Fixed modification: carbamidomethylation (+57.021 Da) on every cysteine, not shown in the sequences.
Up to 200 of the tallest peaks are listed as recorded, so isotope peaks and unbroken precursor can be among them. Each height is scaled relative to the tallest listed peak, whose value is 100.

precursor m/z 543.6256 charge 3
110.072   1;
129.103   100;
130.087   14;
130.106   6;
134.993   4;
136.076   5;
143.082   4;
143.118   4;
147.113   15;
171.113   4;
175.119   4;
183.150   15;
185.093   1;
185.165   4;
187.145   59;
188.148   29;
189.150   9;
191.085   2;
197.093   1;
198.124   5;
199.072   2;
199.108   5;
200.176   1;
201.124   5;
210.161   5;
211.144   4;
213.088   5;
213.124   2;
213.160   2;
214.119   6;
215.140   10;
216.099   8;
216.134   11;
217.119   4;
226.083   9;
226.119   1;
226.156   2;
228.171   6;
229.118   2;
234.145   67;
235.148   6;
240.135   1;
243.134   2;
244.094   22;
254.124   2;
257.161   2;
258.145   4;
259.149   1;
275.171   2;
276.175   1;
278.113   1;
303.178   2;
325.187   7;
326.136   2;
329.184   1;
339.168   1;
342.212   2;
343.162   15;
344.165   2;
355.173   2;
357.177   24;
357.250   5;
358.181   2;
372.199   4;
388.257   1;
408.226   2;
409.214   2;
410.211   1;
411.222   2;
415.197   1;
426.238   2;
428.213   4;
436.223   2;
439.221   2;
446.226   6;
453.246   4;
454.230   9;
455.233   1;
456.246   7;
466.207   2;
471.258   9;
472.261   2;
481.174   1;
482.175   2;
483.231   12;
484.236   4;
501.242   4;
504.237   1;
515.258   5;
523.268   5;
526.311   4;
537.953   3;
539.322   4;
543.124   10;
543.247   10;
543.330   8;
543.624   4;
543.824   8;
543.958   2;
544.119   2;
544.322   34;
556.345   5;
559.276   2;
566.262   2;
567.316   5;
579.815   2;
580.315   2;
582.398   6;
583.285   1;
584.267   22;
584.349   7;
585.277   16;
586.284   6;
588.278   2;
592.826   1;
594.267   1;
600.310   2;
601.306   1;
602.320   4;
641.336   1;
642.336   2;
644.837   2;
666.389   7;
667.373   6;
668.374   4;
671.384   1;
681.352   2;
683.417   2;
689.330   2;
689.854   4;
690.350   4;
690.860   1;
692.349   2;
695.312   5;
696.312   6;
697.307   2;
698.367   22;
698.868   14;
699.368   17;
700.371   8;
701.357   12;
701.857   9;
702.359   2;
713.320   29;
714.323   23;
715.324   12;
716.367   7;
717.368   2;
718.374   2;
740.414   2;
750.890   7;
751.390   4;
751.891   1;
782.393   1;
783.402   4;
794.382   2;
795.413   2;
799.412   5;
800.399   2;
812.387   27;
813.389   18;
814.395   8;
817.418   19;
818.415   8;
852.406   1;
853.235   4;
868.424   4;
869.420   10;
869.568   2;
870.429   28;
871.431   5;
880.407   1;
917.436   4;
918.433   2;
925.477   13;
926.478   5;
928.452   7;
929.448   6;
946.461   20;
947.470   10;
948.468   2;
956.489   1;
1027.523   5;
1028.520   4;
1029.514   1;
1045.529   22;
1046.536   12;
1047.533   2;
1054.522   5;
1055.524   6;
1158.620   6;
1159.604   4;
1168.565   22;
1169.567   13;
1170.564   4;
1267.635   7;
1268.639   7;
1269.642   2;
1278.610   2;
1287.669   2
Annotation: 147.11 -> y1, 234.15 -> y2, 446.23 -> y4, 716.37 -> y6, 817.42 -> y7, 409.21 -> y7++, 946.46 -> y8, 1045.53 -> y9, 523.27 -> y9++, 1158.62 -> y10, 579.82 -> y10++, 1287.67 -> y11, 701.36 -> y12++, 750.89 -> y13++, 228.17 -> b2, 342.21 -> b3, 471.26 -> b4, 683.42 -> b6, 698.37 -> b12++, 129.10 -> y1-H2O, 130.09 -> y1-NH3, 216.13 -> y2-H2O, 217.12 -> y2-NH3, 428.21 -> y4-H2O, 799.41 -> y7-H2O, 800.40 -> y7-NH3, 928.45 -> y8-H2O, 1027.52 -> y9-H2O, 692.35 -> y12-H2O++, 210.16 -> b2-H2O, 211.14 -> b2-NH3, 325.19 -> b3-NH3, 453.25 -> b4-H2O, 454.23 -> b4-NH3, 567.32 -> b5-NH3, 666.39 -> b6-NH3, 689.85 -> b12-NH3++, 200.18 -> a2, 537.95 -> p-NH3+++, 543.62 -> p+++, 339.17 -> NEI-H2O internal, 343.16 -> VNE internal, 357.18 -> NEI internal, 372.20 -> TNR internal, 456.25 -> VNEI internal, 483.23 -> NRPD internal, 501.24 -> ETNR internal, 130.11 -> y1-H2O M+1, 235.15 -> y2 M+1, 344.17 -> VNE internal M+1, 358.18 -> NEI internal M+1, 455.23 -> b4-NH3 M+1, 472.26 -> b4 M+1, 484.24 -> NRPD internal M+1, 543.96 -> p+++ M+1, 580.32 -> y10++ M+1, 690.35 -> b12-NH3++ M+1, 698.87 -> b12++ M+1, 699.37 -> b12++ M+2, 701.86 -> y12++ M+1, 702.36 -> y12++ M+2, 717.37 -> y6 M+1, 718.37 -> y6 M+2, 751.39 -> y13++ M+1, 751.89 -> y13++ M+2, 818.42 -> y7 M+1, 929.45 -> y8-H2O M+1, 947.47 -> y8 M+1, 948.47 -> y8 M+2, 1028.52 -> y9-H2O M+1, 1046.54 -> y9 M+1, 1047.53 -> y9 M+2
Leading candidate: KVNEIVETNRPDSK
Posterior probability: 99%
Not ruled out: none close
Share of listed intensity explained: 45%
Protein match: 26S proteasome non-ATPase regulatory subunit 6 (PSMD6, Q15008)
Organism: Homo sapiens
Observed mass: 1627.855 Da
Stretches of unproven order: N9-R10, P11-D12

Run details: Sample source (organism): Homo sapiens. Fragmented using HCD.